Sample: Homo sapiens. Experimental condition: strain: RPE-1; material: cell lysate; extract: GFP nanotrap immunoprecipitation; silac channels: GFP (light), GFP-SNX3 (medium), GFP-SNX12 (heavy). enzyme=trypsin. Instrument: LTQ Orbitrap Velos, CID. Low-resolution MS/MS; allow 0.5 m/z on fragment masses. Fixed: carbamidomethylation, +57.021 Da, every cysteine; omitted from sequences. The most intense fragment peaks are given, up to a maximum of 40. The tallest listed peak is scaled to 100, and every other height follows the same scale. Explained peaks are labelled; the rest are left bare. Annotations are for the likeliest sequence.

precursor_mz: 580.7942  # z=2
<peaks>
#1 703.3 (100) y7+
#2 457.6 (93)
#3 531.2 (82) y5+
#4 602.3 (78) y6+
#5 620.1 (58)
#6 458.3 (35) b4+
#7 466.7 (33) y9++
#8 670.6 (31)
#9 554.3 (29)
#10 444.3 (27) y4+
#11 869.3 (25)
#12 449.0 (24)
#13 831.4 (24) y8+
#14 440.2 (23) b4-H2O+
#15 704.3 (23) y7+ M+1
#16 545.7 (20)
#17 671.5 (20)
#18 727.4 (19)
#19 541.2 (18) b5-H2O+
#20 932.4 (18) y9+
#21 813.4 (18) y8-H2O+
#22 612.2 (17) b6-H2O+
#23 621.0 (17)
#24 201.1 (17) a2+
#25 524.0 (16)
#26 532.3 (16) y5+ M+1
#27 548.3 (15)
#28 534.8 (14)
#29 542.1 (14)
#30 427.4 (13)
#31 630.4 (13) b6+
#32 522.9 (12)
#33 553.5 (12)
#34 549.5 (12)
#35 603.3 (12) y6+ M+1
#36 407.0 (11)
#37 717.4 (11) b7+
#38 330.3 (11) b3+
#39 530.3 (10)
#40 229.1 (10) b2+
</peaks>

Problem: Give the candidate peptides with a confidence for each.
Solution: {"DLTQTASSTAR(+10)": "99%"}

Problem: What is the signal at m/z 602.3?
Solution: The peak at m/z 602.3 is assigned to y6+, which represents the last 6 residues (ASSTAR), charge 1+.